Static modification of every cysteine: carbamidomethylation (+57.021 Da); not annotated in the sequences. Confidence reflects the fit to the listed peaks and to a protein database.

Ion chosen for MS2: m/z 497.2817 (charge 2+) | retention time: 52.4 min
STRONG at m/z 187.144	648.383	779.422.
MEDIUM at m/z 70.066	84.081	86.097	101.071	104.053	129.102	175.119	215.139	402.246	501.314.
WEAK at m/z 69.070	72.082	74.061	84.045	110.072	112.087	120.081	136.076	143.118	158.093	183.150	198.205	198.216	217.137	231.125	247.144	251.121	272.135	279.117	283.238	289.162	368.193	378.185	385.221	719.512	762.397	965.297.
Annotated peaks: 175.119 -> y1+ | 289.162 -> y2+ | 402.246 -> y3+ | 501.314 -> y4+ | 648.383 -> y5+ | 779.422 -> y6+ | 215.139 -> b2+ | 158.093 -> y1-NH3+ | 272.135 -> y2-NH3+ | 385.221 -> y3-NH3+ | 762.397 -> y6-NH3+ | 74.061 -> a1+ | 187.144 -> a2+ | 247.144 -> internal FV | 251.121 -> internal MF-CO | 279.117 -> internal MF | 378.185 -> internal MFV | 72.082 -> V immonium | 86.097 -> L/I immonium | 104.053 -> M immonium | 112.087 -> R-NH3 immonium | 120.081 -> F immonium
Leading candidate: TIMFVINR
Estimated confidence: 99%
Calculated monoisotopic mass: 992.5477 Da
Mass error: +1.1 ppm
Explained intensity: 81%
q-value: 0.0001
Organism: Schistosoma mansoni
Stretches of unproven order: T1-I2

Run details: This sample is of Schistosoma mansoni origin. Sample conditions: material: esophageal fragment; time: adult, 45 days after mouse infection. Protease used: trypsin.